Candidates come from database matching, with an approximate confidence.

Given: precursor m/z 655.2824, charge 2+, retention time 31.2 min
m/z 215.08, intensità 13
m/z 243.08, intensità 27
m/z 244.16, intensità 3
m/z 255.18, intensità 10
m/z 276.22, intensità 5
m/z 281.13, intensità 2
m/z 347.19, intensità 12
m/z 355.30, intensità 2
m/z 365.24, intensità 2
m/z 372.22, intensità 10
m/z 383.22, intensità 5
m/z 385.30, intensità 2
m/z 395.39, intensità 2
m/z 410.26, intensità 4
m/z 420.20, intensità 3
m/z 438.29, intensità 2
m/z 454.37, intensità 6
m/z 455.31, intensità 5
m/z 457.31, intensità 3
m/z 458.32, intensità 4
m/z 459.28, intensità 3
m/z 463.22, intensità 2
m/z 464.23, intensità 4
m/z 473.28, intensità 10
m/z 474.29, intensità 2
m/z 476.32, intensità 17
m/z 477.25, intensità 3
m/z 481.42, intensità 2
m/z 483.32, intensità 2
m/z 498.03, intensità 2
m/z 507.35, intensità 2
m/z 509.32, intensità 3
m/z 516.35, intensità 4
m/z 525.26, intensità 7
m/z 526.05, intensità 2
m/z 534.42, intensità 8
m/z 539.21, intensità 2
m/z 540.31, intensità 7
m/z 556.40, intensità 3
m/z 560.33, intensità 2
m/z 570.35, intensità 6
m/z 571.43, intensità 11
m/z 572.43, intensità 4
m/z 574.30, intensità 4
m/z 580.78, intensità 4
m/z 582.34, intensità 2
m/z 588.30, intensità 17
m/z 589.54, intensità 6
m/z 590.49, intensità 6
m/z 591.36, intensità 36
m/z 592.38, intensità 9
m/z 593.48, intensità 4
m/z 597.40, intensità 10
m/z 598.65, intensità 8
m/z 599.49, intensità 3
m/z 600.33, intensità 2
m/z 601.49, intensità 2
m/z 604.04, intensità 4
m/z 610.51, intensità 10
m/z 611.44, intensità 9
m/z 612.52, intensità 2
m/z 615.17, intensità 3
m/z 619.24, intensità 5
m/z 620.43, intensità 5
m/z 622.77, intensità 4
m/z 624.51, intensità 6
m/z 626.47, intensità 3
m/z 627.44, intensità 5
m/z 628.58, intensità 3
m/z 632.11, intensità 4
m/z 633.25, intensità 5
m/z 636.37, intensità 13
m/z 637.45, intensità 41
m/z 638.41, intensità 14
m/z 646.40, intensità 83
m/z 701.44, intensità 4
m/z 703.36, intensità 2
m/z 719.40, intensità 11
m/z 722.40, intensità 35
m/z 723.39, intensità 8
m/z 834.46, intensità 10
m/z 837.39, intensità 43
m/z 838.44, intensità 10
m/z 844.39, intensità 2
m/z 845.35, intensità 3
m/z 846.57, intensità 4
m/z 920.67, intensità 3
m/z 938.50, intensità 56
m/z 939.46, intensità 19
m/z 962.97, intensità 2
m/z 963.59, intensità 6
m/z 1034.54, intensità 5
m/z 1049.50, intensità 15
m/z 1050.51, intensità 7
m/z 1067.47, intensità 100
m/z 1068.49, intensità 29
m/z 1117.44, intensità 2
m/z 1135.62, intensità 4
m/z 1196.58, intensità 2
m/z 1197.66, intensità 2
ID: LEETDMDEATR
How sure: 0.99
Chemical formula: C51H84N14O24S; Calculated mass: 1308.5504 Da; Error: -0.1 ppm; Bond coverage: 10 of 10; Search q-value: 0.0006; Source protein: DNA repair protein RecN (SAMN02745229_03339, A0A1M6CGG8); Location: 175-185; Species: Butyrivibrio fibrisolvens; Observed mass: 1308.550 Da
Peak annotations: a2+ (215.08), b2+ (243.08), y2+ (276.22), y3+ (347.19), b3+ (372.22), y4-H2O+ (458.32), b4+ (473.28), b4+ isotope (474.29), y4+ (476.32), y4+ isotope (477.25), a5+ (560.33), b5-H2O+ (570.35), y5-NH3+ (574.30), b5+ (588.30), y5+ (591.36), y5+ isotope (592.38), precursor-H2O++ (646.40), b6+ (719.40), y6+ (722.40), y6+ isotope (723.39), b7+ (834.46), y7+ (837.39), y7+ isotope (838.44), y8+ (938.50), y8+ isotope (939.46), b9+ (1034.54), y9-H2O+ (1049.50), y9+ (1067.47), y9+ isotope (1068.49), b10-H2O+ (1117.44), b10+ (1135.62), y10+ (1196.58), y10+ isotope (1197.66)

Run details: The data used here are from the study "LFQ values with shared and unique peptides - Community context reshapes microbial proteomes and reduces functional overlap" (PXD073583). Experimental condition: medium: YCFA medium. Digestion protease: trypsin. These are CID spectra. MS2 resolution: low (0.5 m/z tolerance).